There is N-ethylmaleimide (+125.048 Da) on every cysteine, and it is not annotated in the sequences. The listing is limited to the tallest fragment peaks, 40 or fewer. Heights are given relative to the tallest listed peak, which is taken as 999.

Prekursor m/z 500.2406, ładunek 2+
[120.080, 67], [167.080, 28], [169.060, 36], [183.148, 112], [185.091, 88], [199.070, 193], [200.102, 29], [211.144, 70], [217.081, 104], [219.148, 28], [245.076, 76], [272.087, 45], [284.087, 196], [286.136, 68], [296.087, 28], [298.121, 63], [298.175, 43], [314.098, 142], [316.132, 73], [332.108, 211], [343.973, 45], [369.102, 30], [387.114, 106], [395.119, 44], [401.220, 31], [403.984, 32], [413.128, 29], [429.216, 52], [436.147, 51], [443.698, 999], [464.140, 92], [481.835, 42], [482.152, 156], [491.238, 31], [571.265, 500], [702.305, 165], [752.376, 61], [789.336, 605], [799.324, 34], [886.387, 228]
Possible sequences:
1. LPSMPCAR [0.98]
Precursor error: -1.1 ppm | Intensity explained: 63% | Cleavages seen: 4 of 7 | Order not fixed by the main ion series: P5-R8
What each peak is: 571.265 y4 | 286.136 y4++ | 702.305 y5 | 789.336 y6 | 886.387 y7 | 443.698 y7++ | 211.144 b2 | 298.175 b3 | 429.216 b4 | 183.148 a2 | 401.220 a4 | 491.238 prec-H2O++ | 167.080 int. PS-H2O | 185.091 int. PS | 298.121 int. PSM-H2O | 316.132 int. PSM

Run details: Species listed for the study: Yarrowia lipolytica and Rhodotorula toruloides. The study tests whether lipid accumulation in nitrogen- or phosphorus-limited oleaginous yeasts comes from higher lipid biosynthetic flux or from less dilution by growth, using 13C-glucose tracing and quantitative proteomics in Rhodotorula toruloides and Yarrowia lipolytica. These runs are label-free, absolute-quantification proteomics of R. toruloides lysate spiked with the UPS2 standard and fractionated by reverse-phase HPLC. Experimental condition: strain: IFO0880; material: cells; method: label-free data-dependent acquisition, Orbitrap Fusion Lumos. Digest: trypsin. The data were collected using HCD fragmentation.